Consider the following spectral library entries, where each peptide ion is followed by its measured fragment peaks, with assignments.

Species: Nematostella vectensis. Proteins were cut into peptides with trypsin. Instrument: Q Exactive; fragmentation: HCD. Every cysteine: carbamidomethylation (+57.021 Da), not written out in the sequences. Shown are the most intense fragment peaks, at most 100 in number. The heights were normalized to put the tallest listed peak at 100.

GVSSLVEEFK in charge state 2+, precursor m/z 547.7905
84.045 1 immonium E-H2O
84.081 5 immonium K-NH3
86.093 1
86.097 61 immonium L/I
86.102 2
97.933 2
102.055 2 immonium E
104.053 5
110.072 4
115.087 1
120.081 6 immonium F
129.102 100 a2
130.086 3 y1-NH3
132.102 3
136.076 6
143.118 9
147.076 4 internal SS-CO
147.113 8 y1
155.082 1
155.118 1
157.097 34 b2
169.134 11
171.113 13
173.128 1 internal SL-CO
175.072 4 internal SS
175.119 3
183.149 1
185.165 2 internal LV-CO
197.129 7
199.107 3
200.139 1
201.122 6 internal SL
207.112 2
211.144 1
213.159 1 internal LV
215.139 1
223.107 1
226.118 1 b3-H2O
229.118 5 internal VE
239.175 1
240.170 1
243.133 1
244.130 3 b3
244.165 2
259.092 2 internal EE
270.145 5 internal SSL-H2O
276.170 2 y2-H2O
286.140 3
288.154 2 internal SSL
294.181 10 y2
295.139 1
313.150 1 b4-H2O
329.193 3
358.163 2 internal VEE
397.728 1
405.213 7 y3-H2O
406.735 21
423.223 5 y3
442.274 1
519.253 1
534.255 3 y4-H2O
552.264 11 y4
616.340 13
645.303 1
651.332 17 y5
715.407 7
764.418 9 y6
812.318 1
812.461 28
851.445 7 y7
938.480 19 y8
960.949 1
How sure: confident, 99%

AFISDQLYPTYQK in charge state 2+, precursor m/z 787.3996
110.071 18
120.081 42 immonium F
129.066 3
129.102 40 y1-H2O
130.086 12 y1-NH3
136.076 31 immonium Y
147.113 18 y1
169.133 3
171.113 6 internal PT-CO
173.129 5 internal IS-CO
175.119 5
181.097 5 internal PT-H2O
183.150 5
185.165 2
186.087 3
187.108 8
191.118 55 a2
199.108 5 internal PT
201.123 15 internal IS
211.144 2
215.139 3
219.113 83 b2
221.128 10
228.134 5
229.118 6
229.155 3
233.165 6 internal FI-CO
237.122 21 internal TY-CO
240.134 5
242.150 6 internal QL
243.134 6
244.093 14 internal DQ
249.124 9
249.158 2 internal LY-CO
253.051 2
257.161 5 y2-H2O
258.144 9 y2-NH3
260.197 9
261.159 4 internal FI
265.118 7 internal TY
270.182 8
275.172 9 y2
276.134 10
277.155 3 internal LY
280.139 3
287.176 7
292.130 5 internal YQ
298.140 6 internal ISD-H2O
312.155 2
316.150 2 internal ISD
331.126 9 internal SDQ
332.196 12 b3
343.197 2
344.160 5 internal YPT-H2O
348.192 3 internal FIS
357.175 5 internal DQL
362.172 2 internal YPT
379.204 5
419.229 2 b4
438.234 13 y3
444.208 15 internal ISDQ
459.225 2
490.231 8 internal PTYQ
516.247 9 b5-H2O
539.286 9 y4
557.290 6
591.294 5
607.273 3
618.323 8 y5-H2O
636.335 100 y5
641.389 2
653.294 4
662.314 5 b6
734.349 2
776.406 3
778.429 4
778.905 5
781.379 6
782.391 5
799.399 43 y6
849.396 5
912.480 15 y7
913.455 8
934.454 2
999.441 14
1023.516 8 y8-NH3
1040.541 5 y8
1077.498 5
1112.550 5
1113.548 6
1130.559 8
1155.561 11 y9
1156.580 5
1185.588 7
1224.575 2
1225.570 6 y10-NH3
1242.597 29 y10
1313.670 2
1314.667 2
1355.685 7 y11
How sure: confident, 99%

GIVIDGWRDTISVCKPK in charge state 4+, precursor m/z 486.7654
136.076 17
141.102 9
143.118 78 a2
147.113 33 y1
155.118 8
159.092 7 immonium W
159.113 6
166.061 3
169.097 3
171.113 22 b2
173.128 3
175.119 3
183.113 22
185.165 45
192.076 6
197.129 12
199.180 84
200.139 33
201.123 13
209.104 17
213.159 10
215.139 13
217.082 3
225.123 7
226.155 10 y2-H2O
227.175 14
228.134 11
229.118 9
241.082 3
242.186 7 a3
243.133 13
244.165 27 y2
245.076 7
251.150 3
260.197 35
270.182 3 b3
271.122 4
289.134 23
300.191 11 internal ISV
303.143 3
322.186 9
331.139 6
347.140 3 internal SVC
353.181 11
354.168 3
356.224 4
358.161 10
368.119 3
371.231 6
372.261 3 y3
373.280 3
375.236 7
389.241 3
396.262 4
405.224 21
415.694 3
423.238 15
423.706 10
453.775 3
476.298 4
480.244 6
494.309 3
502.322 8
504.293 31
511.285 16
522.303 22
532.288 12 y4
558.305 3
559.380 3
584.821 11
587.210 3
599.320 3
599.792 3
600.291 15
631.361 16 y5
674.406 3
686.369 9 y11-H2O²⁺
718.391 18 y6
723.880 29 y12²⁺
729.359 3
729.470 4
731.307 4
745.448 26
746.390 100
772.386 4 y13-H2O²⁺
781.392 67 y13²⁺
817.414 3
837.933 10 y14²⁺
838.436 11 y14²⁺ isotope
844.391 9
846.398 15
859.478 16
913.405 3
931.429 3
943.460 3
959.492 4
1190.517 3
1203.602 3
1318.622 12
1320.607 3
How sure: confident, 99%